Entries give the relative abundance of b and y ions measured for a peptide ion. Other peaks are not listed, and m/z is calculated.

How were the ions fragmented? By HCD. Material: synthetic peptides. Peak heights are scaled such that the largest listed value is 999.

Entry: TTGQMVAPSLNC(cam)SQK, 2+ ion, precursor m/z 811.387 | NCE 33
147.113	20	y1
203.103	150	b2
275.171	10	y2
362.203	40	y3
388.183	140	b4
467.227	30	y8²⁺
502.745	10	y9²⁺
519.223	90	b5
522.234	100	y4
618.292	40	b6
636.277	130	y5
689.329	30	b7
749.361	70	y6
836.393	70	y7
933.446	999	y8
1004.483	699	y9
1103.551	260	y10
1234.592	150	y11
1419.672	30	y13

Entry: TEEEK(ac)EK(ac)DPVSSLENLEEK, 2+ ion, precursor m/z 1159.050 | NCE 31
231.098	70	b2
276.155	50	y2
360.140	80	b3
489.183	70	b4
518.282	70	y4
632.325	280	y5
659.288	170	b5
761.368	90	y6
788.331	70	b6
874.452	70	y7
958.436	70	b7
961.484	90	y8
1048.516	410	y9
1073.463	90	b8
1244.637	999	y11
1359.664	420	y12
1529.769	160	y13
1658.812	60	y14

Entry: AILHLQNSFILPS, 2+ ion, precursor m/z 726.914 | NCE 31
203.103	999	y2
316.187	110	y3
435.271	70	b4
439.248	40	b8²⁺
548.355	80	b5
676.414	60	b6
790.457	50	b7
877.489	90	b8
1024.557	200	b9
1137.641	250	b10
1250.726	160	b11

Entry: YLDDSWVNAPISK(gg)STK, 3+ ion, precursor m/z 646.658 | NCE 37
147.113	110	y1
248.160	50	y2
277.155	120	b2
335.193	170	y3
392.182	60	b3
437.753	250	y7²⁺
507.209	80	b4
577.330	170	y4
594.241	50	b5
664.362	659	y5
777.446	300	y6
780.320	50	b6
874.499	999	y7
945.536	140	y8
1059.579	260	y9
1158.648	50	y10

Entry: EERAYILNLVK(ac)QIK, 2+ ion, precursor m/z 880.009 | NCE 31
147.113	320	y1
260.197	350	y2
388.255	220	y3
415.194	180	b3
495.256	190	b8²⁺
551.798	290	b9²⁺
558.361	519	y4
649.294	60	b5
657.429	80	y5
686.385	80	b11²⁺
750.967	160	y12²⁺
762.378	170	b6
806.956	80	b13²⁺
815.488	559	y13²⁺
875.462	160	b7
884.556	70	y7
989.505	400	b8
997.640	80	y8
1102.589	579	b9
1201.658	999	b10
1371.763	579	b11
1499.822	440	b12
1612.906	210	b13